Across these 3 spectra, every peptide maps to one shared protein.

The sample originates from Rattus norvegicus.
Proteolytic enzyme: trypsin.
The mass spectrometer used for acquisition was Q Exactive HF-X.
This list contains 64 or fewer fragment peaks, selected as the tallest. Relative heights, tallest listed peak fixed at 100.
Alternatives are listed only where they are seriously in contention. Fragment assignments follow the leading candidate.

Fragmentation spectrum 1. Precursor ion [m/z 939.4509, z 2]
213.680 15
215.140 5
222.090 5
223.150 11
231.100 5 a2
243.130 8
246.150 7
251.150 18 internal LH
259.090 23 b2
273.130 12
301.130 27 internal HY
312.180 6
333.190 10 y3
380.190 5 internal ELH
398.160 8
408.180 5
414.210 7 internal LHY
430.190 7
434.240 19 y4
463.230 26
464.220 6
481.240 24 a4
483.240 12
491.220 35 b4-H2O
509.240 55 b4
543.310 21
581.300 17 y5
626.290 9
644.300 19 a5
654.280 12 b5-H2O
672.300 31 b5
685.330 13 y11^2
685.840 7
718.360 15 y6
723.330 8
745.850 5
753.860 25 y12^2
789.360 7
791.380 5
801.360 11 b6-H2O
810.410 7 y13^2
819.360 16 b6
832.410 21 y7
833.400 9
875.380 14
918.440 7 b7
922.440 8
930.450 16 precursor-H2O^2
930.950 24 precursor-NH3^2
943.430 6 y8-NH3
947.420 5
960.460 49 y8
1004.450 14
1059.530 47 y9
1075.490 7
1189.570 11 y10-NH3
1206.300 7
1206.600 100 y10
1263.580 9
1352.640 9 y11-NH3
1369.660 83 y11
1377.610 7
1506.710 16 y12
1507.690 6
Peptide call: EELHYFVQNHFTSAR
Match confidence: near certain
Could also be: none

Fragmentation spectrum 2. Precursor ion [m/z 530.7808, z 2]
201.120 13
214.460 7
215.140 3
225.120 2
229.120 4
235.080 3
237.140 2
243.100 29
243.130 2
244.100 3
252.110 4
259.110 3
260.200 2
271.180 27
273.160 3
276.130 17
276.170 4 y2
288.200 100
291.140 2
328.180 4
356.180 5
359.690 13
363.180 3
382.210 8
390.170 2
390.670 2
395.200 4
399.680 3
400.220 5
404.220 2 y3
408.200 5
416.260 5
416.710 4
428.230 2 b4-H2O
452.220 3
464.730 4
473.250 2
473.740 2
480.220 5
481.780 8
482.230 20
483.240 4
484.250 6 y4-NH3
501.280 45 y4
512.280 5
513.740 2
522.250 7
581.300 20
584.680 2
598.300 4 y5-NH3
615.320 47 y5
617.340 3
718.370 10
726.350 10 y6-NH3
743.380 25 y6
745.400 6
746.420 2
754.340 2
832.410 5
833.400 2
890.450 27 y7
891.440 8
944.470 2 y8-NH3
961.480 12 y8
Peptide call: VAFQNPQTR
Match confidence: near certain
Could also be: none

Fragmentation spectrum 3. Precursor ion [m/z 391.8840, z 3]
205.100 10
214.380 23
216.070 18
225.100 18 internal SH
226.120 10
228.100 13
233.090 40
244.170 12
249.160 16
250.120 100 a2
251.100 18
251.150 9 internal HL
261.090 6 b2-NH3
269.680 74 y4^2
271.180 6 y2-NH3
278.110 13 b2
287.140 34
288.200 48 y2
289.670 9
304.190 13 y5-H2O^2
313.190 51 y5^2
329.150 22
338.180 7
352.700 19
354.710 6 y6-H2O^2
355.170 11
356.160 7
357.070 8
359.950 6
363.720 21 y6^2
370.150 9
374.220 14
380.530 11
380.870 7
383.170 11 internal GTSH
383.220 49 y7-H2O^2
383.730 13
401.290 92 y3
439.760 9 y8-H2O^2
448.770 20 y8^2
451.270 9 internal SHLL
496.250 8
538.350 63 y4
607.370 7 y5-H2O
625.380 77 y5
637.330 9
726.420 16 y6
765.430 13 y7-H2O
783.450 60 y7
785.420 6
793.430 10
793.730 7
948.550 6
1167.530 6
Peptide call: NYLGTSHLLR
Match confidence: near certain
Could also be: none

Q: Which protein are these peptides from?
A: Cytochrome b-c1 complex subunit 2, mitochondrial (Uqcrc2, P32551).

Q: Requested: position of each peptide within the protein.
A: NYLGTSHLLR (74-83), VAFQNPQTR (163-171), EELHYFVQNHFTSAR (202-216).

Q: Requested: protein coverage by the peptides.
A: covered=34; length=452 residues; coverage=8%